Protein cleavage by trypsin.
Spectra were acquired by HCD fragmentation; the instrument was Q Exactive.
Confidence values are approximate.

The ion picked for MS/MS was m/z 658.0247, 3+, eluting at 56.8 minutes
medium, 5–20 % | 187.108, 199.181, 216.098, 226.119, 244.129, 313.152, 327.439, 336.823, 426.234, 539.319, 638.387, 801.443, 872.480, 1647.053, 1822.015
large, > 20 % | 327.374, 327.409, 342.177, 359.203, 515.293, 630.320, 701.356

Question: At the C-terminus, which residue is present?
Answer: Arginine (R)

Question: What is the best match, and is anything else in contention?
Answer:
* SPQLLVYAATNLADGVPSR (very high, 99%)

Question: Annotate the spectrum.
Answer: 359.20: y3; 515.29: y5; 630.32: y6; 701.36: y7; 313.15: b3; 426.23: b4; 539.32: b5; 638.39: b6; 801.44: b7; 872.48: b8; 342.18: y3-NH3; 216.10: TN internal; 226.12: PQ internal; 244.13: AAT internal

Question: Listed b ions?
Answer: b3, b4, b5, b6, b7 and b8.